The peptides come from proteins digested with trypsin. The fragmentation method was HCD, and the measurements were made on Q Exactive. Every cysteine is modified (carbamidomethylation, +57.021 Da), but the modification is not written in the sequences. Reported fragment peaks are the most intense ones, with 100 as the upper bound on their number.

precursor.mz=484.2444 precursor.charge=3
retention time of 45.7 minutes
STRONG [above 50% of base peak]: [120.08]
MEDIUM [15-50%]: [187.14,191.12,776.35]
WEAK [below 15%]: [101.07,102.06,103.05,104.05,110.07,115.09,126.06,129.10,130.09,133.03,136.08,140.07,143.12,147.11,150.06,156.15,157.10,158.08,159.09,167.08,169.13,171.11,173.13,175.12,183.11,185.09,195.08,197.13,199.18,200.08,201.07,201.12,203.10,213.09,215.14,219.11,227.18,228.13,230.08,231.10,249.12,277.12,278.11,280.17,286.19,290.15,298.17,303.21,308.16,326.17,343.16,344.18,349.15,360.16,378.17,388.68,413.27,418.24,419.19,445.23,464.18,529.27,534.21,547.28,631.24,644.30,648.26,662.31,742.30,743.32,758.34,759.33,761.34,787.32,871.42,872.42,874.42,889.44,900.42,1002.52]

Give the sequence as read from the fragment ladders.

Neutral precursor mass: 1449.711 Da, from m/z 484.2444 at charge 3+.

For the y series, read from the C-terminus and start from water plus a proton (19.018):
y1 147.11: +128.09 = K
y2 303.21: +156.10 = R
y3 418.24: +115.03 = D
y4 547.28: +129.04 = E
y5 662.31: +115.03 = D
y6 776.35: +114.04 = N
y7 889.44: +113.09 = L/I
y8 1002.52: +113.08 = L/I
From the last y ion to the intact peptide (MH+): 448.20 = a gap, left open

So far the sequence reads [448.20]LLNDEDRK, with masses in place of the unread parts. I and L are not distinguished.

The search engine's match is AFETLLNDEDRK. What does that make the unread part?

AFET weighs 448.196, for the gap of 448.20.
Its calculated mass is 1449.710 Da, and the precursor gives 1449.711.

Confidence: confident
Fragment ions: 147.11 -> y1+ +K | 303.21 -> y2+ +R | 418.24 -> y3+ +D | 547.28 -> y4+ +E | 662.31 -> y5+ +D | 776.35 -> y6+ +N | 388.68 -> y6++ | 889.44 -> y7+ +L | 445.23 -> y7++ | 1002.52 -> y8+ +L | 219.11 -> b2+ +AF | 129.10 -> y1-H2O+ | 130.09 -> y1-NH3+ | 286.19 -> y2-NH3+ | 529.27 -> y4-H2O+ | 644.30 -> y5-H2O+ | 758.34 -> y6-H2O+ | 759.33 -> y6-NH3+ | 871.42 -> y7-H2O+ | 872.42 -> y7-NH3+ | 191.12 -> a2+ | 187.14 -> int(TL-CO) | 197.13 -> int(TL-H2O) | 199.18 -> int(LL-CO) | 215.14 -> int(TL) | 227.18 -> int(LL) | 228.13 -> int(LN) | 230.08 -> int(ND) | 249.12 -> int(FE-CO) | 277.12 -> int(FE) | 326.17 -> int(ETL-H2O) | 343.16 -> int(LND) | 344.18 -> int(ETL) | 360.16 -> int(FET-H2O) | 378.17 -> int(FET) | 102.06 -> imm. E | 120.08 -> imm. F